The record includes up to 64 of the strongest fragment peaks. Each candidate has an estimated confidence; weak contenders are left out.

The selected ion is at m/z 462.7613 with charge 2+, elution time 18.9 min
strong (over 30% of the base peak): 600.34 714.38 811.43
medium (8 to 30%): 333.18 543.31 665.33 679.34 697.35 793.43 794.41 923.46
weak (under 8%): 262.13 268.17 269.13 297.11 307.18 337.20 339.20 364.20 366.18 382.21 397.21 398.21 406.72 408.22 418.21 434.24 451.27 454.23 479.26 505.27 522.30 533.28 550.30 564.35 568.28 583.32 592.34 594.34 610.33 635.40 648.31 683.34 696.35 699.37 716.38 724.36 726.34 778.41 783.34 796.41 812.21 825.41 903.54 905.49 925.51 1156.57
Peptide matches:
1) IPNGPIADK [99%]
Formula: C41H69N11O13; Precursor error: +0.4 ppm; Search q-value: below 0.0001; Residues whose order the peaks leave open: A7-D8
Peak annotations: 268.17 is internal GPI; 333.18 is y3; 364.20 is b4-H2O; 366.18 is internal PNGP; 382.21 is b4; 397.21 is y8-H2O^2+; 451.27 is a5; 479.26 is b5; 543.31 is y5; 550.30 is internal PNGPIA; 564.35 is a6; 592.34 is b6; 600.34 is y6; 697.35 is y7-NH3; 714.38 is y7; 778.41 is b8; 793.43 is y8-H2O; 794.41 is y8-NH3; 811.43 is y8

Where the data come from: Sample from Flavobacterium johnsoniae. The protease used was trypsin. Instrument: timsTOF Pro.